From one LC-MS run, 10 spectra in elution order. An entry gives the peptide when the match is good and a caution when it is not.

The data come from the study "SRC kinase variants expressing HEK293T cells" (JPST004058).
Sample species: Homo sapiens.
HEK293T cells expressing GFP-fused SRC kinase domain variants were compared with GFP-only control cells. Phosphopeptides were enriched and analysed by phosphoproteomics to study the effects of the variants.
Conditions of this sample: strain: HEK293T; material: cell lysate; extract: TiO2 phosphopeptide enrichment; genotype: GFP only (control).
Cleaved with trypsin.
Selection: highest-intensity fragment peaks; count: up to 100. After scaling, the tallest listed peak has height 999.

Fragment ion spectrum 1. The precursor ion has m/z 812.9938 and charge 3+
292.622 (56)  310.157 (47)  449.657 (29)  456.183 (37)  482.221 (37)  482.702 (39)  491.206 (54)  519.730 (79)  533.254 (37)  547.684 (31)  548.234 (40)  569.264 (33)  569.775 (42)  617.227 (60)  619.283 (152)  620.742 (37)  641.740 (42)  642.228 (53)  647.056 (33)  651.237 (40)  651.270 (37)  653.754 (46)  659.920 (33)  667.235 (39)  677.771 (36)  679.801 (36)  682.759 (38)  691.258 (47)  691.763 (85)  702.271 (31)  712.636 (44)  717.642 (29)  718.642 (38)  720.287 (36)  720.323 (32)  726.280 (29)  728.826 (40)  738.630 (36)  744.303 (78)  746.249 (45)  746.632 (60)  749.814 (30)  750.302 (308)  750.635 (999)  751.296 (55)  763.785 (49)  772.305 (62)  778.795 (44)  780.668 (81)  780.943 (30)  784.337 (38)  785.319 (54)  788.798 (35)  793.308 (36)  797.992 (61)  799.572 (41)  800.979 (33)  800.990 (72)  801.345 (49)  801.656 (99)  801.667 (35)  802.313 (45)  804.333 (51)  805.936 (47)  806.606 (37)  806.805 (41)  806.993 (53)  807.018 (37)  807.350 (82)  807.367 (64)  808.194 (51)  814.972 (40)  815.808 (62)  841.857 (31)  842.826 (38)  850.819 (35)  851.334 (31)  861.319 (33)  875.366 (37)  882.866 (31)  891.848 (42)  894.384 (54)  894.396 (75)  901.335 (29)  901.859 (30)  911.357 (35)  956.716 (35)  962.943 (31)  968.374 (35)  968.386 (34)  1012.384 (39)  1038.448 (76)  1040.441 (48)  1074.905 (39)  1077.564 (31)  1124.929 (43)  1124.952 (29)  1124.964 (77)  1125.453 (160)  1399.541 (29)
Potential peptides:
- STPESGDSDKES(ph)VGSSSTSNEGGR 60%
- STPESGDS(ph)DKESVGSSSTSNEGGR 20%
- STPES(ph)GDSDKESVGSSSTSNEGGR 5%
Interpreted peaks (top candidate): y6 at 619.283; y7 at 720.323; y8 at 807.367; y9 at 894.396; y11 at 1038.448; y11^2 at 519.730; y12^2 at 569.264; y19^2 at 968.386; y22^2 at 1124.952; y22^3 at 750.302; b13 at 1399.541; b15^2 at 772.305; b16^2 at 815.808; b21^2 at 1074.905; y10-H2O^2 at 482.221; y10-NH3^2 at 482.702; b12-H2O^2 at 641.740; b12-NH3^2 at 642.228; b13-H3PO4^2 at 651.270; b13-H2O^2 at 691.258; b13-NH3^2 at 691.763; b14-H3PO4^2 at 679.801; b15-NH3^2 at 763.785; b16-H2O^2 at 806.805; b17-NH3^2 at 850.819; b18-NH3^2 at 901.335; parent-H2O^3 at 806.993

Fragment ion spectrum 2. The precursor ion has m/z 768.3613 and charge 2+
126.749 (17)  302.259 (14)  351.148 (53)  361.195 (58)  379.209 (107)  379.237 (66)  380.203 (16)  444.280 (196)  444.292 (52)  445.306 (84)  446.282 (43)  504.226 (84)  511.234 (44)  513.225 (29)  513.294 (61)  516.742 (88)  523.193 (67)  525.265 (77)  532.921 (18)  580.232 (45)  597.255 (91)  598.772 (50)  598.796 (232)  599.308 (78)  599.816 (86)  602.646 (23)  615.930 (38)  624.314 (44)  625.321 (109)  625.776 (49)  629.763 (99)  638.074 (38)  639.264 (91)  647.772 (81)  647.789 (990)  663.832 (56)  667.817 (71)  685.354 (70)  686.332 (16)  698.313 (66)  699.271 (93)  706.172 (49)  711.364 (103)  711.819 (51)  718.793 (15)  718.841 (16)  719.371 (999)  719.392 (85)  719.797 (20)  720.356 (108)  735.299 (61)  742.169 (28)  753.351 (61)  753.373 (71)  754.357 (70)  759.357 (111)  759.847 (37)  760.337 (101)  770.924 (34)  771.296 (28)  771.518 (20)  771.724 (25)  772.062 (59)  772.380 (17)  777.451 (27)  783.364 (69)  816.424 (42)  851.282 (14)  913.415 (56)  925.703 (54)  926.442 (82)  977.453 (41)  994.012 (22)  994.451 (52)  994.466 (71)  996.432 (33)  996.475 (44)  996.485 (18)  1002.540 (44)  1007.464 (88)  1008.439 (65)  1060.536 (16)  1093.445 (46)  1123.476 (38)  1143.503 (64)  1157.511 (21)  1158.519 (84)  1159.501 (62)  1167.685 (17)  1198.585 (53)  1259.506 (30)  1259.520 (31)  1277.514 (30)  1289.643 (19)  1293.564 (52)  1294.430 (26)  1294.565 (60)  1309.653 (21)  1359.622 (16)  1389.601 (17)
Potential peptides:
- LQHGSTETAS(ph)PSIK 90%
- LQHGSTET(ph)ASPSIK 5%
Interpreted peaks (top candidate): y4 at 444.280; y7 at 783.364; y11 at 1157.511; y12 at 1294.565; y12^2 at 647.789; y13^2 at 711.819; b3 at 379.209; b6 at 624.314; b7 at 753.351; b13 at 1389.601; y5-H3PO4 at 513.294; y9-NH3 at 996.432; y12-H3PO4^2 at 598.796; y12-NH3^2 at 639.264; b3-H2O at 361.195; b10-H3PO4 at 994.466; b12-NH3 at 1259.506; b12-H2O^2 at 629.763; parent-H3PO4^2 at 719.371; parent-H2O^2 at 759.357; parent-NH3^2 at 759.847

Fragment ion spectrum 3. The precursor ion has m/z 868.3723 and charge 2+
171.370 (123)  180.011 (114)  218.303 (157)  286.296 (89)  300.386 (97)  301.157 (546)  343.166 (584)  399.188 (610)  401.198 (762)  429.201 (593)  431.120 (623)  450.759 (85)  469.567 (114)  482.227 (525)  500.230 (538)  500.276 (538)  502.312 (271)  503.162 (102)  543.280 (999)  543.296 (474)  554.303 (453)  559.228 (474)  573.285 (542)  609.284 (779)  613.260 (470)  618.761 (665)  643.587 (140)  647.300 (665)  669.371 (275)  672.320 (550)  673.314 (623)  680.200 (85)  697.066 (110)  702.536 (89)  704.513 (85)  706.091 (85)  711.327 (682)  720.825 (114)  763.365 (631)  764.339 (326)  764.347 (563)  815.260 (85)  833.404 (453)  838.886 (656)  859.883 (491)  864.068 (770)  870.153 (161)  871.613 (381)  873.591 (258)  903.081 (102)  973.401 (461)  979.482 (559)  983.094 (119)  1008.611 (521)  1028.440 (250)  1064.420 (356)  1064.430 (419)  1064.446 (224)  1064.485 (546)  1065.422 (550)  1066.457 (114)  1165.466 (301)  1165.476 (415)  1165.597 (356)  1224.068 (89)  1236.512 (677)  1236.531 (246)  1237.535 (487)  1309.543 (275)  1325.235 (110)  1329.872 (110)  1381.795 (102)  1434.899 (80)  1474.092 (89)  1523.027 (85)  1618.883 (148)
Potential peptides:
- EVAEAATGEDASS(ph)PPPK 70%
- EVAEAATGEDAS(ph)SPPPK 20%
Interpreted peaks (top candidate): y10 at 1064.430; y11 at 1165.476; y12 at 1236.512; y12^2 at 618.761; b4 at 429.201; b5 at 500.230; b7 at 672.320; b5-H2O at 482.227; b8-H2O at 711.327

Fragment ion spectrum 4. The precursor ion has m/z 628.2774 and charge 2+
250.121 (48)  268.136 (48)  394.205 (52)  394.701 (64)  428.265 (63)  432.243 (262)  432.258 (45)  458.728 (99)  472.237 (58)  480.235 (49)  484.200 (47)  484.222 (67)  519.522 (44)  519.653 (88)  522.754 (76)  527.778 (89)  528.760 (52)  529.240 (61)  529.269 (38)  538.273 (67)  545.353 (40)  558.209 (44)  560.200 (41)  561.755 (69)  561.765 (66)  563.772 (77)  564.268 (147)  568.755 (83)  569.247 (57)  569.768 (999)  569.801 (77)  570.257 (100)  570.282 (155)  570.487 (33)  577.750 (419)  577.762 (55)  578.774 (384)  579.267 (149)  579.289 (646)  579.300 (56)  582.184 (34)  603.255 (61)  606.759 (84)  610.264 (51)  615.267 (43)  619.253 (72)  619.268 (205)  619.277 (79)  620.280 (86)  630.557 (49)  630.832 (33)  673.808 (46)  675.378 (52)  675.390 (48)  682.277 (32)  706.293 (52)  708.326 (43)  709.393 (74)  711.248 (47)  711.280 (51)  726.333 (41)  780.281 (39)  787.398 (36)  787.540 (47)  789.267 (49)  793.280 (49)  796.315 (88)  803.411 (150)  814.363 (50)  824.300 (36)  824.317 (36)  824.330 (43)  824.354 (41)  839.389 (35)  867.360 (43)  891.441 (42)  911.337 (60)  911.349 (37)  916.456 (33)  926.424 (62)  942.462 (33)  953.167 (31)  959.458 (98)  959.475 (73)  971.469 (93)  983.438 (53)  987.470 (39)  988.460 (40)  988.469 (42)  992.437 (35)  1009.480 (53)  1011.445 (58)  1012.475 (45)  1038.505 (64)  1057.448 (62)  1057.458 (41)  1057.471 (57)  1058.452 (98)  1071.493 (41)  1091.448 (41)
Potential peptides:
- TPSS(ph)EEISPTK 60%
- TPS(ph)SEEISPTK 40%
Interpreted peaks (top candidate): y4 at 432.243; y7 at 803.411; y9 at 1057.448; y10^2 at 577.750; b5 at 582.184; b7 at 824.300; b8 at 911.337; y9-H3PO4^2 at 480.235; y10-H3PO4^2 at 528.760; b5-H3PO4 at 484.200; b7-H3PO4 at 726.333; parent-H3PO4^2 at 579.289; parent-H2O^2 at 619.268

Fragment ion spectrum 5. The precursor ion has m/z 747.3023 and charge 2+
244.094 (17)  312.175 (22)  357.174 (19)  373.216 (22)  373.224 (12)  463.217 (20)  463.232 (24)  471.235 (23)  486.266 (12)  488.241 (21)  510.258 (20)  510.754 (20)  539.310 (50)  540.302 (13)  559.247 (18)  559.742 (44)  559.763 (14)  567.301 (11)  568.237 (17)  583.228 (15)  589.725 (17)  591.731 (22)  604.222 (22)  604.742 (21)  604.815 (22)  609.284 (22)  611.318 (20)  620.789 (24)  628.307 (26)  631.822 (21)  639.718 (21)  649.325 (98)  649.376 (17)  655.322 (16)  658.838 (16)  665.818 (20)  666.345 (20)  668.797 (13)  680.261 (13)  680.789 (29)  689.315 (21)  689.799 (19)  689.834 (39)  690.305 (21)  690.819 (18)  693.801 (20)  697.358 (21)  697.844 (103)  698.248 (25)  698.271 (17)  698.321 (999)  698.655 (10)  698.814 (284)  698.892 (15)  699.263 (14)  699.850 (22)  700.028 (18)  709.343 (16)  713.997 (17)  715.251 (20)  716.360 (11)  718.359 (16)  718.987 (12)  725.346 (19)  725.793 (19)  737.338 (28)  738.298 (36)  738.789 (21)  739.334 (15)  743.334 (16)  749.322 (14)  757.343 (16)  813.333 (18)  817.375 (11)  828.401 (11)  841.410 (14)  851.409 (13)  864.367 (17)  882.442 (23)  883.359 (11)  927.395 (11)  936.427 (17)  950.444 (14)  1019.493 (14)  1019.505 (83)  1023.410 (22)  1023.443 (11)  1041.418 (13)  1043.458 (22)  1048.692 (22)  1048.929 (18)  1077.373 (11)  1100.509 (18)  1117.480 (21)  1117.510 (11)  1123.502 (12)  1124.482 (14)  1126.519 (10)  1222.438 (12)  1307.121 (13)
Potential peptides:
- RRS(ph)MS(ph)IDDTPR 95%
Interpreted peaks: y3 at 373.216; y6 at 716.360; y7 at 883.359; b9 at 1222.438; b8-H3PO4 at 1023.410; parent-H3PO4^2 at 698.321; parent-H2O^2 at 738.298; parent-NH3^2 at 738.789

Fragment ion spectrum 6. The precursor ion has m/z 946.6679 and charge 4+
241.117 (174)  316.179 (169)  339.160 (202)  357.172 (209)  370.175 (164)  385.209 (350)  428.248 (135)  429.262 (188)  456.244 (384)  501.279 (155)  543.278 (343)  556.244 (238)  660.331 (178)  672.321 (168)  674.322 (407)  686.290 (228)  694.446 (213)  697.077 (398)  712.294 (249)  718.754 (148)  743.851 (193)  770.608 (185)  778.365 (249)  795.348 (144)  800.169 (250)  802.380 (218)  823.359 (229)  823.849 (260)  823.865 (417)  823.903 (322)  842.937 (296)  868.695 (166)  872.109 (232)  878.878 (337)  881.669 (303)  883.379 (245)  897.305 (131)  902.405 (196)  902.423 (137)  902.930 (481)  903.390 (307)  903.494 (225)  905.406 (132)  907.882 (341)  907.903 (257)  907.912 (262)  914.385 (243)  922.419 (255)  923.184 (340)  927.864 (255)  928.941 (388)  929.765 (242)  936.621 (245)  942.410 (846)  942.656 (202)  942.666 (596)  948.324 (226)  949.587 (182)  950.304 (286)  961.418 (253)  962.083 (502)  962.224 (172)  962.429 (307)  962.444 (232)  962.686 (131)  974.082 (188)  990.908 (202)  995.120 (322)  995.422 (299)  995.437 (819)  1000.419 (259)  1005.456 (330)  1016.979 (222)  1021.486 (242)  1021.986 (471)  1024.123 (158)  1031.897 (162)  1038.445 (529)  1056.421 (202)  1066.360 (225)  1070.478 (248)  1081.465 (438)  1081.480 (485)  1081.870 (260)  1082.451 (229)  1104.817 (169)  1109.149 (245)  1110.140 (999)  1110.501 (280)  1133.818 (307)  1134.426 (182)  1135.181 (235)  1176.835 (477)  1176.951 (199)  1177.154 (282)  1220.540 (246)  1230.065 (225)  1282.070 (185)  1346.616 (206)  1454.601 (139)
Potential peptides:
- VGVEASEETPQTSSSSARPGT(ph)PSDHQSQEASQFER 50%
- VGVEASEETPQTS(ph)SSSARPGTPSDHQSQEASQFER 5%
- VGVEASEET(ph)PQTSSSSARPGTPSDHQSQEASQFER 5%
- VGVEASEETPQTSS(ph)SSARPGTPSDHQSQEASQFER 5%
Interpreted peaks (top candidate): y11 at 1346.616; y14^2 at 823.359; y17^2 at 990.908; y26^3 at 961.418; y30^3 at 1110.140; y31^3 at 1133.818; y32^3 at 1176.835; b4 at 385.209; b5 at 456.244; b6 at 543.278; b7 at 672.321; b9 at 902.405; b18^2 at 902.423; b11-NH3 at 1110.501; a5 at 428.248; parent-NH3^4 at 942.410; y14^2 isotope at 823.865; parent-NH3^4 isotope at 942.656; parent-NH3^4 isotope at 942.666

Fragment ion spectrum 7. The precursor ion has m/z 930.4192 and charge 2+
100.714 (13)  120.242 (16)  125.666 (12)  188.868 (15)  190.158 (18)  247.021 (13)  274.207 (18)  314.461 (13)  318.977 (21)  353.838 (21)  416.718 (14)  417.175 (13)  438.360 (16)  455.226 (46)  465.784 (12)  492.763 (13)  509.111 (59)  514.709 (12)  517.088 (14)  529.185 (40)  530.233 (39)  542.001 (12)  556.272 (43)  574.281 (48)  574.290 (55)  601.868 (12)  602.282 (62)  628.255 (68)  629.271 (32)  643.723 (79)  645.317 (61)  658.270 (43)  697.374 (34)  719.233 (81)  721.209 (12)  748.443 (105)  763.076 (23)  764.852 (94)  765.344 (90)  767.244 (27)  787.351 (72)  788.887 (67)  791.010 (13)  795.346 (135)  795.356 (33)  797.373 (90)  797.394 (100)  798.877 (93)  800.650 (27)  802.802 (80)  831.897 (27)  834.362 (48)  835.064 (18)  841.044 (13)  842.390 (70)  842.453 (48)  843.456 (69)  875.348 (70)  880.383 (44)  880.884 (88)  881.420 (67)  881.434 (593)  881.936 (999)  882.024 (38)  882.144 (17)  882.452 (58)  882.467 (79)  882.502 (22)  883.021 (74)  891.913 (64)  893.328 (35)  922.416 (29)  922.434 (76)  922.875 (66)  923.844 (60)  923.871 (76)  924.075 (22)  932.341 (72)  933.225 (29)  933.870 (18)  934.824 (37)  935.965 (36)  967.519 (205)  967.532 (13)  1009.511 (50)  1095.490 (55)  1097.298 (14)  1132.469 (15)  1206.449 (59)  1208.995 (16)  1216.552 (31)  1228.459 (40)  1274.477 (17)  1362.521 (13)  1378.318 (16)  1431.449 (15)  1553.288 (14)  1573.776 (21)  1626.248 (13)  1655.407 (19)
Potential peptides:
- VS(ph)PPPAPS(ph)PPKAPDTNK 90%
Interpreted peaks: y5 at 574.281; y6 at 645.317; y9 at 967.519; y15^2 at 797.394; y16^2 at 880.884; b6 at 629.271; b8 at 893.328; y5-H2O at 556.272; y15-NH3^2 at 788.887; y16-H3PO4^2 at 831.897; b8-H3PO4 at 795.346; parent-H3PO4^2 at 881.434; parent-H3PO4^2 isotope at 881.936

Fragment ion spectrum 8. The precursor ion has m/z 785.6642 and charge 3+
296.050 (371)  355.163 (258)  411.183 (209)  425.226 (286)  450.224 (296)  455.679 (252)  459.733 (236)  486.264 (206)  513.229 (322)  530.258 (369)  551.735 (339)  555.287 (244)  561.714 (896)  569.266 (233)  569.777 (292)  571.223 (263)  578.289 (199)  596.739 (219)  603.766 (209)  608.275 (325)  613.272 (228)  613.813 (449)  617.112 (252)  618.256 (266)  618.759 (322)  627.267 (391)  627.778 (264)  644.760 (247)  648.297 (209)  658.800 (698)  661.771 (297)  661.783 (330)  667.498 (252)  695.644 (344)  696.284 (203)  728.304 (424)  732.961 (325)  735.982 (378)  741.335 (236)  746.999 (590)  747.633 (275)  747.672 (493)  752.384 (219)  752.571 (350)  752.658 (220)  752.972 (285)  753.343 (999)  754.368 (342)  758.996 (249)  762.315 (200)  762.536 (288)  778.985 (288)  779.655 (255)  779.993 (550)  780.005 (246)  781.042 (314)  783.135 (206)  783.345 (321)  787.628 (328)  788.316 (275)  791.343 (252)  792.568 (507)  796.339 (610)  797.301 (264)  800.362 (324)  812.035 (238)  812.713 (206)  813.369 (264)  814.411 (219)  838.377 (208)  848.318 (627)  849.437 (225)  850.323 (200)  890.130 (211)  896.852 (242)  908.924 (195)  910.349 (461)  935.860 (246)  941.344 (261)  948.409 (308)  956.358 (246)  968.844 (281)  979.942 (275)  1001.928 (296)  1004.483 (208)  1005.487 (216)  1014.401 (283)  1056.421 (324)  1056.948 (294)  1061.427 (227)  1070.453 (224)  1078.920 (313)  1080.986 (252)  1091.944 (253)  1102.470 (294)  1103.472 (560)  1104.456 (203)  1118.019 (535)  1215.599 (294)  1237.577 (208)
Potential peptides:
- TAANKS(ph)PC(cam)ETISS(ph)PSSTLESK 20%
- TAANKS(ph)PC(cam)ETISSPS(ph)STLESK 20%
- TAANKS(ph)PC(cam)ETIS(ph)SPSSTLESK 15%
- TAANKS(ph)PC(cam)ETISSPSS(ph)TLESK 10%
Interpreted peaks (top candidate): y10 at 1102.470; y10^2 at 551.735; y11^2 at 608.275; y12^2 at 658.800; y18^2 at 1056.421; y19^2 at 1091.944; y19^3 at 728.304; b5 at 486.264; b8 at 910.349; b8^2 at 455.679; b11^2 at 627.267; b19^2 at 1061.427; y10-H3PO4 at 1004.483; b6-H3PO4 at 555.287; b10-H2O^2 at 561.714; b11-H2O^2 at 618.256; b11-NH3^2 at 618.759; b12-H2O^2 at 661.771; parent-H2O^3 at 779.655; parent-NH3^3 at 779.993; y10-H3PO4 isotope at 1005.487

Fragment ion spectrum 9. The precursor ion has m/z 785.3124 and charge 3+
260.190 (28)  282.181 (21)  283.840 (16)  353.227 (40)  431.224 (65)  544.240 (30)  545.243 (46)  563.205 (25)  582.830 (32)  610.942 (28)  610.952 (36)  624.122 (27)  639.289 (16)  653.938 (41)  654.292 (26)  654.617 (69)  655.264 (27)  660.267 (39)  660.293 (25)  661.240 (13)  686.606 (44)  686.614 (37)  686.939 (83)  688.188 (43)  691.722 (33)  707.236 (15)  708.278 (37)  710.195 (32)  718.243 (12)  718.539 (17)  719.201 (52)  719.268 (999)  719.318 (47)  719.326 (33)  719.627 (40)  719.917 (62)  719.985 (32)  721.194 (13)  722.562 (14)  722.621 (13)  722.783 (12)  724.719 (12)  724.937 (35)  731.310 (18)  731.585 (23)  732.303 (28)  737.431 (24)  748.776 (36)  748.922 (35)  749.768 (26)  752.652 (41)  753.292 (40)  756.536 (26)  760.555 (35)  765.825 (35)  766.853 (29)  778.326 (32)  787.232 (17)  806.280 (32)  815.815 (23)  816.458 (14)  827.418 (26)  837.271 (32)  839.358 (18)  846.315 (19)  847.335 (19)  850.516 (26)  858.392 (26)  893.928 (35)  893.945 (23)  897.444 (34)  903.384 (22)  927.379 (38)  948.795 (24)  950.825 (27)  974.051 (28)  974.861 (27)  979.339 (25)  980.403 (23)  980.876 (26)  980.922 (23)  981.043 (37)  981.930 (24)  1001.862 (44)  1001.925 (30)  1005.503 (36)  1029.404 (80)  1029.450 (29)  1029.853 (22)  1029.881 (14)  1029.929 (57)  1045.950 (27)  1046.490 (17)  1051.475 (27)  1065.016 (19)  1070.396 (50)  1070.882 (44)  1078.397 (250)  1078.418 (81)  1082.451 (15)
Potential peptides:
- VVPGQFDDADS(ph)S(ph)DSENRDLK 70%
- VVPGQFDDADSS(ph)DS(ph)ENRDLK 10%
- VVPGQFDDADS(ph)SDS(ph)ENRDLK 10%
Interpreted peaks (top candidate): y7^2 at 431.224; y12^2 at 748.776; y13^2 at 806.280; y17^2 at 1029.881; y18^2 at 1078.397; y18^3 at 719.268; b8 at 858.392; y17-H3PO4^2 at 980.876; y18-H3PO4^2 at 1029.404; parent-H3PO4^3 at 752.652

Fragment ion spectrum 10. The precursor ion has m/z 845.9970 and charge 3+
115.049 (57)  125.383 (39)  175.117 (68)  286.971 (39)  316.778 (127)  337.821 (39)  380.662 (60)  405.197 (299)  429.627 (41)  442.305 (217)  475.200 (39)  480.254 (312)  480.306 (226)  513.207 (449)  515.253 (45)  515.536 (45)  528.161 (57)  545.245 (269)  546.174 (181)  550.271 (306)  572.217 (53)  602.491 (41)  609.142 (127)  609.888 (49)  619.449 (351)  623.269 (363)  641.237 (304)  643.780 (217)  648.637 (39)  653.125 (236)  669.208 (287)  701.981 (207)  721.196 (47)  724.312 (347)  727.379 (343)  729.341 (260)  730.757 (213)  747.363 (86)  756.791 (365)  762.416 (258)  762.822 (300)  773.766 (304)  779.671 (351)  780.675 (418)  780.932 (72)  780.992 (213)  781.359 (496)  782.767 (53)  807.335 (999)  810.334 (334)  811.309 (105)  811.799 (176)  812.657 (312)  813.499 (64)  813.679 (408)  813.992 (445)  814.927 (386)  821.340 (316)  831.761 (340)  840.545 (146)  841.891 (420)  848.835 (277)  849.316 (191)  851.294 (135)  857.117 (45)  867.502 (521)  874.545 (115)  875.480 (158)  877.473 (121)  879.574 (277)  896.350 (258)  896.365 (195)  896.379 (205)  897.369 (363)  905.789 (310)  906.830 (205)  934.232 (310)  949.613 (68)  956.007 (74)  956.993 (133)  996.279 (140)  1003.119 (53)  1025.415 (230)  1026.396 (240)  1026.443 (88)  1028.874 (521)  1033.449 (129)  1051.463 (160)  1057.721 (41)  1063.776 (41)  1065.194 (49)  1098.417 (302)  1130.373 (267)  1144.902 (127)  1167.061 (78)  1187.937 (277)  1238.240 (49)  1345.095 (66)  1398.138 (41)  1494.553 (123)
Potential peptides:
- KLVEEQFS(ph)S(ph)SSEEGDEDFEGK 30%
- KLVEEQFSS(ph)S(ph)SEEGDEDFEGK 20%
- KLVEEQFSS(ph)SS(ph)EEGDEDFEGK 15%
- KLVEEQFS(ph)SS(ph)SEEGDEDFEGK 10%
Interpreted peaks (top candidate): y4 at 480.254; y6 at 724.312; y8 at 896.365; y9 at 1025.415; y9^2 at 513.207; y14^2 at 831.761; b14^2 at 849.316; b15^2 at 906.830; b17^2 at 1028.874; y7-H2O at 821.340; y14-H3PO4^2 at 782.767; b12-NH3 at 1494.553; b13-H2O^2 at 811.799